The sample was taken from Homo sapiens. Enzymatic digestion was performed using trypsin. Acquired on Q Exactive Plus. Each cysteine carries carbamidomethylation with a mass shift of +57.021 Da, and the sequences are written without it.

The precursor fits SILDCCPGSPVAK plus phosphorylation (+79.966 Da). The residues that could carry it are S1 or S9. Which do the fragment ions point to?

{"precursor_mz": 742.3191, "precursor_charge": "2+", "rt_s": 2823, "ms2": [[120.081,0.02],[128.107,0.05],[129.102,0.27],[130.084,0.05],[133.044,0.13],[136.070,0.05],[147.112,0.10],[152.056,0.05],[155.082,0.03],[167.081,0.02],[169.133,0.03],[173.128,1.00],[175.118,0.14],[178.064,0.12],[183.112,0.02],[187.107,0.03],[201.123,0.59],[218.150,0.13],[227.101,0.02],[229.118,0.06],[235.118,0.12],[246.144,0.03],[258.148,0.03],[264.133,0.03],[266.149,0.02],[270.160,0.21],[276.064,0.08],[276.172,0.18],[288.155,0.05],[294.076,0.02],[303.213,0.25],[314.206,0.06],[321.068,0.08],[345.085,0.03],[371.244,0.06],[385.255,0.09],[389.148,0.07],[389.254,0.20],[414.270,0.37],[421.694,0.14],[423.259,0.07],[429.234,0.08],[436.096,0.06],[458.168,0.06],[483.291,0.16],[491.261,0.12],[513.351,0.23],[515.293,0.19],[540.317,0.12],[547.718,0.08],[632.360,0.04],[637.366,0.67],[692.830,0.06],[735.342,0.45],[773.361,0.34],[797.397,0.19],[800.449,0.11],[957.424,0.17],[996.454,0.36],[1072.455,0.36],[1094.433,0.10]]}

ion(s): b3 at 314.206, b4 at 429.234 and y7 at 735.342 | fits: S9 | does not fit: S1. The answer is S9, corresponding to SILDCCPGS[Phospho]PVAK.

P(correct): 0.99
Peak identities:
- a2, 173.128
- y7-H3PO4, 637.366
- b2, 201.123
- y7, 735.342
- y4, 414.270
- y10-H3PO4, 1072.455
- y1-H2O, 129.102
- y8-H3PO4, 797.397
- y9-H3PO4, 957.424
- y5-H3PO4, 483.291
- y2, 218.150
- immonium C(cam), 133.044
- y6-H3PO4, 540.317
- y1, 147.112
- CC internal, 321.068
- DC internal, 276.064
- b4, 429.234
- LDC internal, 389.148
- LD internal, 229.118
- b3, 314.206
- DCC internal, 436.096
- PG internal, 155.082
- b2-H2O, 183.112